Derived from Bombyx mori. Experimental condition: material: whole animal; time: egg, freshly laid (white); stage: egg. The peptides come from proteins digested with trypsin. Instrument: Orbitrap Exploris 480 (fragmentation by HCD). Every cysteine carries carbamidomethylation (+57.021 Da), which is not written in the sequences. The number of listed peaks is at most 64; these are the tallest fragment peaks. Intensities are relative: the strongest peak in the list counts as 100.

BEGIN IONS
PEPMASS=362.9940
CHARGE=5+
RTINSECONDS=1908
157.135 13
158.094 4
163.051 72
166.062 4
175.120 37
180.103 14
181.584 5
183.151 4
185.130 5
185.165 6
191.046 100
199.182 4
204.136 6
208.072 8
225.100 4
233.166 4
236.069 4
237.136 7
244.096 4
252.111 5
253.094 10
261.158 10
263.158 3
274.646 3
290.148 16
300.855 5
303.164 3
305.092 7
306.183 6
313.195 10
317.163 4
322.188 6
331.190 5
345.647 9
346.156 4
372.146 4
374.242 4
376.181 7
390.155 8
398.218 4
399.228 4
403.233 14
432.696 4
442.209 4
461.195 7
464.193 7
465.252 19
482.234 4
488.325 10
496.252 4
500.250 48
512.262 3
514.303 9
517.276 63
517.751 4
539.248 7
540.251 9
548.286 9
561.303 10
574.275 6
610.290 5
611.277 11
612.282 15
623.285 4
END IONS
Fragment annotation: 261.16 -> y2; 398.22 -> y3; 512.26 -> y4; 442.21 -> y7++; 253.09 -> b2; 390.16 -> b3; 461.20 -> b4; 574.28 -> b5; 623.29 -> y5-NH3; 376.18 -> y6-NH3++; 372.15 -> b3-H2O; 399.23 -> b7-H2O++; 225.10 -> a2
Peptide: DHHALKLIDQQNHNK
Match probability: 90%
PTMs: none
Formula: C77H123N27O24
Theoretical neutral mass: 1809.9234 Da
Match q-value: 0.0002
Neutral mass: 1809.934 Da
Order taken from the database: D1-H2, K6-I8, D9-Q11, N14-K15